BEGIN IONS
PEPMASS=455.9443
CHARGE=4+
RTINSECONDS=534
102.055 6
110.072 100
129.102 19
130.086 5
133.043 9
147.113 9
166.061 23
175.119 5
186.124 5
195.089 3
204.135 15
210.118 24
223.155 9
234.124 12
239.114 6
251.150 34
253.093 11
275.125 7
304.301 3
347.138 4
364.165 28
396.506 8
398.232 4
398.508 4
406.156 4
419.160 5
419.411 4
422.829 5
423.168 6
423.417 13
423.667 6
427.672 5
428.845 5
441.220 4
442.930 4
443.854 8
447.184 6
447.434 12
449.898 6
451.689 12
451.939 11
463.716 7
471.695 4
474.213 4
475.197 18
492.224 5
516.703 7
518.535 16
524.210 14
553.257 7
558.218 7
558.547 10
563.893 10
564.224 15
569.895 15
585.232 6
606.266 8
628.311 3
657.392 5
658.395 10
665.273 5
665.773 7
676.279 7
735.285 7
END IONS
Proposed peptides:
- IHTGENHHEC[Carbamidomethyl]NQC[Carbamidomethyl]GK (confidence 0.99)
Modifications: carbamidomethylation on C10 and carbamidomethylation on C13
Formula: C71H109N27O26S2
Calculated mass: 1819.7478 Da
Matched intensity: 59%
Precursor neutral mass: 1819.748 Da
Fragment matches:
147.113 → y1 +K
204.135 → y2 +G
364.165 → y3 +C[Carbamidomethyl]
492.224 → y4 +Q
606.266 → y5 +N
516.703 → y8^2+ +HEC[Carbamidomethyl]
585.232 → y9^2+ +H
735.285 → y12^2+ +GEN
524.210 → y13^3+ +T
569.895 → y14^3+ +H
427.672 → y14^4+
251.150 → b2 +IH
463.716 → b8^2+
665.273 → b11^2+ +EC[Carbamidomethyl]N
443.854 → b11^3+
129.102 → y1-H2O
130.086 → y1-NH3
186.124 → y2-H2O
347.138 → y3-NH3
474.213 → y4-H2O
475.197 → y4-NH3
223.155 → a2
451.689 → precursor-NH3^4+
239.114 → internal HT
275.125 → internal HH
102.055 → immonium E
110.072 → immonium H
133.043 → immonium C(cam)
451.939 → precursor-NH3^4+ M+1
665.773 → b11^2+ M+1

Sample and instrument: The sample analysed here came from Homo sapiens. Experimental condition: strain: U2OS; material: cells; method: Q Exactive HF; fraction: F1. Enzyme: trypsin. Fragmentation method: HCD.